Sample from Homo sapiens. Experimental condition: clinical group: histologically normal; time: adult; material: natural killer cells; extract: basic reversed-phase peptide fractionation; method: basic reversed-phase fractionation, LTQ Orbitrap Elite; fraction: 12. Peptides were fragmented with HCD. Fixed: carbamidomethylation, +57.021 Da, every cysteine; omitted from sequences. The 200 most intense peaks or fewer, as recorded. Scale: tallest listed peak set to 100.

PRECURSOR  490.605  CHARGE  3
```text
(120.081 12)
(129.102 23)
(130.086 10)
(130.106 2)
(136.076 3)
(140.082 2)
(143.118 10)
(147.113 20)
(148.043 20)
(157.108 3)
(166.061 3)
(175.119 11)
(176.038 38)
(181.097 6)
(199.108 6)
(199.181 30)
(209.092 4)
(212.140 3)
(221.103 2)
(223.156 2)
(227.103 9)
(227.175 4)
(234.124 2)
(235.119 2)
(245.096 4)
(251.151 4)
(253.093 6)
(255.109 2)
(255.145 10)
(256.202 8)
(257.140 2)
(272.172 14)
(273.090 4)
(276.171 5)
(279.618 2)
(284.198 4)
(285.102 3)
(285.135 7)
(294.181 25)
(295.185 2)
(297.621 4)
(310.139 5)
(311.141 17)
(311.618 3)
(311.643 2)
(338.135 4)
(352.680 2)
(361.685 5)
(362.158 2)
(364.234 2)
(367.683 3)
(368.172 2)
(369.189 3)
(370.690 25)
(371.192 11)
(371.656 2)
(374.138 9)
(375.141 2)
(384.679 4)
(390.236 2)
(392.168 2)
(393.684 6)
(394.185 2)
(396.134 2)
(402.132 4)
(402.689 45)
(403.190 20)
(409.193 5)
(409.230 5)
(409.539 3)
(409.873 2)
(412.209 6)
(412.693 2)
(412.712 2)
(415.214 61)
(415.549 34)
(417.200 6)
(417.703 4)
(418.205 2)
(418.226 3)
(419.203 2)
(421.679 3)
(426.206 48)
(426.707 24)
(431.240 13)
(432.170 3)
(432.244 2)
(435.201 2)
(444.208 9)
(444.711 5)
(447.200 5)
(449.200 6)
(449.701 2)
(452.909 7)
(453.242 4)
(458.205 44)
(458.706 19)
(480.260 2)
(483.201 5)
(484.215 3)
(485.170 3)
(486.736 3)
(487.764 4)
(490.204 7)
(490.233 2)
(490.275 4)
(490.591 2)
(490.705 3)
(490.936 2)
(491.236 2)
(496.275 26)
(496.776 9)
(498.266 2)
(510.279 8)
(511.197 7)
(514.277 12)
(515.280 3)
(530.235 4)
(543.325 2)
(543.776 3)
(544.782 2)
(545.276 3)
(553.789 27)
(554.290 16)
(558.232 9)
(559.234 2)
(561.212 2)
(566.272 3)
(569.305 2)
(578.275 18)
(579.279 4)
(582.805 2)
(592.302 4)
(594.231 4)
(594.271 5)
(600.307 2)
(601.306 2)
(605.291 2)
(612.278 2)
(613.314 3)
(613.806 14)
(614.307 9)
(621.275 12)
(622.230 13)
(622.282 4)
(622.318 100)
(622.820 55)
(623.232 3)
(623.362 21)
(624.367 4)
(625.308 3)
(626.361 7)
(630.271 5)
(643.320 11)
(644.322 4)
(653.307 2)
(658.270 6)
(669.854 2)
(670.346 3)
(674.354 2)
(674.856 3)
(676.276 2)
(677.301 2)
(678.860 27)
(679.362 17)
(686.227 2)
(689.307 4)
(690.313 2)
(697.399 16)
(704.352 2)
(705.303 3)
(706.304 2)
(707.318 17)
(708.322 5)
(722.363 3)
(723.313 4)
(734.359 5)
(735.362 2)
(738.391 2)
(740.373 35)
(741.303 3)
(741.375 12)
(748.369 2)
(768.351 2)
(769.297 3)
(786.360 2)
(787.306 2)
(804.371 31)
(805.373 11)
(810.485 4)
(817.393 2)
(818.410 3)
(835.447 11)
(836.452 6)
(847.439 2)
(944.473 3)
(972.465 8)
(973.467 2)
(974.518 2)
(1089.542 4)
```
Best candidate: IIHDRPDITHPR
P(correct): 99%
Competing matches: none close
Chemical formula: C64H104N22O18 | Backbone bonds with an ion: 11 of 11 | Protein: SAFB-like transcription modulator (SLTM, Q9NWH9) | Position in protein: 857-868 | Residues whose order the peaks leave open: none
Fragment matches: y1-H2O 157.108 | y1 175.119 | a2 199.181 | b2 227.175 | y2-NH3 255.145 | y2 272.172 | b3 364.234 | internal DRP 369.189 | internal HDR 409.193 | y3 409.230 | y10+++ 415.214 | y10+++ isotope 415.549 | y7++ 418.226 | y11+++ 452.909 | y11+++ isotope 453.242 | internal DRPD 484.215 | y8-NH3++ 487.764 | y8++ 496.275 | y8++ isotope 496.776 | y4 510.279 | y9-NH3++ 545.276 | y9++ 553.789 | y9++ isotope 554.290 | y10-H2O++ 613.314 | y10-NH3++ 613.806 | y10-NH3++ isotope 614.307 | y10++ 622.318 | y10++ isotope 622.820 | y5 623.362 | y5 isotope 624.367 | y11-H2O++ 669.854 | y11-NH3++ 670.346 | y11++ 678.860 | y11++ isotope 679.362 | y6 738.391 | y7-NH3 818.410 | y7 835.447 | y7 isotope 836.452 | b7 847.439 | y8-NH3 974.518 | y9-NH3 1089.542